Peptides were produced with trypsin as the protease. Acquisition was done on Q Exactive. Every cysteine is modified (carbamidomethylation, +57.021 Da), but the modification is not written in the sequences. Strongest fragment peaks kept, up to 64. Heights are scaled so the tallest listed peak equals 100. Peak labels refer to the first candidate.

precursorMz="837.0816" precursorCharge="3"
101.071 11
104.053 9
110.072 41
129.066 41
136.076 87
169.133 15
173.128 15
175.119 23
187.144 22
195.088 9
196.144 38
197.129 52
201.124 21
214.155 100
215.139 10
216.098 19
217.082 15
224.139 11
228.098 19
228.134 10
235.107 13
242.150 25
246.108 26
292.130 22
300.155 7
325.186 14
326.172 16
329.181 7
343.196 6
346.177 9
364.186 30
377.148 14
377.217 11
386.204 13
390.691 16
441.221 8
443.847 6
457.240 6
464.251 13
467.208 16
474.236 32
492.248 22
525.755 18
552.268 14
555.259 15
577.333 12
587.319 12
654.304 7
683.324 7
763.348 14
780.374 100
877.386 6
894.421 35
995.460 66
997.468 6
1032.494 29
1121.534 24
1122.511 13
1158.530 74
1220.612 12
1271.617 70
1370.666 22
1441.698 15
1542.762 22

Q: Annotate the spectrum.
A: 214.155 (a2), 780.374 (y6), 136.076 (Imm-Y), 1158.530 (y9), 1271.617 (y10), 995.460 (y8), 197.129 (internal IT-H2O), 110.072 (Imm-H), 894.421 (y7), 242.150 (b2), 1121.534 (b11-H2O), 175.119 (y1), 1542.762 (y13), 187.144 (internal IT-CO), 492.248 (internal LYTN), 1370.666 (y11), 216.098 (internal TN), 525.755 (b10-H2O^2), 326.172 (b3-NH3), 390.691 (y6^2), 555.259 (y4), 1441.698 (y12), 763.348 (y6-NH3), 325.186 (b3-H2O), 1122.511 (b11-NH3), 1220.612 (b12-H2O), 224.139 (b2-H2O), 101.071 (a1), 215.139 (internal IT), 195.088 (internal GH), 104.053 (Imm-M), 441.221 (y3), 300.155 (internal LEG), 683.324 (y5), 343.196 (b3), 877.386 (y7-NH3)

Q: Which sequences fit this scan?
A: QITLEGMGHTAVLYTNPQNHER (confident)

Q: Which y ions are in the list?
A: y1, y3, y4, y5, y6, y7, y8, y9, y10, y11, y12 and y13.